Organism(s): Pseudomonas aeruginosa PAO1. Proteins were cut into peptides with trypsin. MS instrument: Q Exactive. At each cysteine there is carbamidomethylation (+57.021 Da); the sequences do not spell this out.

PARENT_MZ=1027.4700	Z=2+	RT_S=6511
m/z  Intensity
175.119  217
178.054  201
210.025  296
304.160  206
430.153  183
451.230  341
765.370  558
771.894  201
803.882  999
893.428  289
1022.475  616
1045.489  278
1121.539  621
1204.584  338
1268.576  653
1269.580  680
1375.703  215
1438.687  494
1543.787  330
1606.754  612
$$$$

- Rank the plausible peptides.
  SSADSPAGLM[Oxidation]VEQGAWFER
Chance of being right: 99%

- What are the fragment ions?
  y1 at 175.119, y2 at 304.160, y3 at 451.230, y6 at 765.370, y7 at 893.428, y8 at 1022.475, y9 at 1121.539, y10 at 1268.576, y12 at 1438.687, y14 at 1606.754, y14 2+ at 803.882, y14-CH4SO 2+ at 771.894, b5-H2O at 430.153, y10 isotope at 1269.580

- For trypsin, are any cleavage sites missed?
  None.

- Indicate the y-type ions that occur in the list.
  y1, y2, y3, y6, y7, y8, y9, y10, y12 and y14.

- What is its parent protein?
  PvdL (pvdL, Q9I157), residues 4175 to 4193.